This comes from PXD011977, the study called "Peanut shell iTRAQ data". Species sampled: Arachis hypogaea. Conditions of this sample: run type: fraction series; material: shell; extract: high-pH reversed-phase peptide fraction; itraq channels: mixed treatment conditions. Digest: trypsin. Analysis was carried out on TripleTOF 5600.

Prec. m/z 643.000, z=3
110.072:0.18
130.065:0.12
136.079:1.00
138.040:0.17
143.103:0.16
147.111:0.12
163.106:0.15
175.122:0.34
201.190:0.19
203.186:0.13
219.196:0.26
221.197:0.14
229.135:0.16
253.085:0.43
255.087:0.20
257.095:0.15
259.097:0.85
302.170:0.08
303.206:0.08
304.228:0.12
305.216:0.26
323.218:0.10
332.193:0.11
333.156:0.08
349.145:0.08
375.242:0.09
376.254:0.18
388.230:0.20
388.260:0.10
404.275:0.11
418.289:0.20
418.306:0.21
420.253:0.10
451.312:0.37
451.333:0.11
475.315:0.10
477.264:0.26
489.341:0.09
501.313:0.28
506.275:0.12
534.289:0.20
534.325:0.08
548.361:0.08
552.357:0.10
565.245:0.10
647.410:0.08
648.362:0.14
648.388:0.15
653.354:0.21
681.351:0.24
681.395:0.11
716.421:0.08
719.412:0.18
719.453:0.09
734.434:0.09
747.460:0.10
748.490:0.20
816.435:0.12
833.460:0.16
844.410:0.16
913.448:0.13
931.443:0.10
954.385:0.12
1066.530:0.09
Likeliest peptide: (itraq8)-GN(deam)GFYSYNAFIAAAR, high
PTMs: an iTRAQ 8-plex tag on the N-terminus and deamidation on N2 | Bond coverage: 11 of 14 | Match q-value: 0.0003 | From protein: chitinase (Ahy_A01g003889, A0A445EU47) | Position in protein: 111-125 | Species: Arachis hypogaea | Neutral mass: 1925.978 Da
What each peak is:
* 175.12 = y1
* 388.23 = y4
* 501.31 = y5
* 648.39 = y6
* 719.41 = y7
* 833.46 = y8
* 477.26 = b2
* 534.29 = b3
* 681.35 = b4
* 844.41 = b5
* 931.44 = b6
* 816.44 = y8-NH3
* 1066.53 = y10-NH3
* 913.45 = b6-H2O
* 653.35 = a4
* 333.16 = internal NAF